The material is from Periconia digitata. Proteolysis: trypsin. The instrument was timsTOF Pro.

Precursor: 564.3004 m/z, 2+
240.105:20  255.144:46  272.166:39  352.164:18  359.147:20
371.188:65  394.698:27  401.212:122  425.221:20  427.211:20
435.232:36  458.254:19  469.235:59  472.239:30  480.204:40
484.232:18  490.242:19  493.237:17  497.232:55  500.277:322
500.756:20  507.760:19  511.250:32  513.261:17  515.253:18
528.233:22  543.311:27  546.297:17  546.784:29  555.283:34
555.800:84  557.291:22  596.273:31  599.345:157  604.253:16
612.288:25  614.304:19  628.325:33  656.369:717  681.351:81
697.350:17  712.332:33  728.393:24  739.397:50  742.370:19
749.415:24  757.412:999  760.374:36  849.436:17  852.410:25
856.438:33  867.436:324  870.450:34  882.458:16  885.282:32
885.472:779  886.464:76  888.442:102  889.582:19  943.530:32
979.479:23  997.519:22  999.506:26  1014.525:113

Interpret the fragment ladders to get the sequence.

With m/z 564.3004 and charge 2+, the precursor has a neutral mass of 1126.586 Da.

Reading from the C-terminal end, the y series starts at water plus a proton (19.018):
y2 272.166: +253.148 = a mass that would fit P + R
y3 401.212: +129.046 = E
y4 500.277: +99.065 = V
y5 599.345: +99.068 = V
y6 656.369: +57.024 = G
y7 757.412: +101.043 = T
y8 885.472: +128.060 = Q
y9 1014.525: +129.053 = E
Remaining mass between the last y ion and MH+: 113.07 = L/I

Here is the b series, read from the N-terminus and starting from a proton (1.007):
b? 371.188: +370.181 = an unassigned stretch
b? 472.239: +101.051 = T
b? 628.325: +156.086 = a mass that would fit R, or G + V
b? 856.438: +228.113 = a mass that would fit D + L/I, or E + V, or M + P
Gap from the last b ion to MH+ - H2O: 253.14 = a mass that would fit P + R

Partial sequence: LEQTGVVE<gap 253.148>. I and L are not distinguished.

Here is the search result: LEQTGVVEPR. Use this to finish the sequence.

253.148 = PR (calculated 253.154)
Its calculated mass is 1126.598 Da, and the precursor gives 1126.586.

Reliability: 0.99
Fragment assignments:
272.17 → y2
401.21 → y3
500.28 → y4
599.35 → y5
656.37 → y6
757.41 → y7
885.47 → y8
1014.53 → y9
507.76 → y9^2
371.19 → b3
472.24 → b4
628.33 → b6
856.44 → b8
255.14 → y2-17
739.40 → y7-18
511.25 → b5-18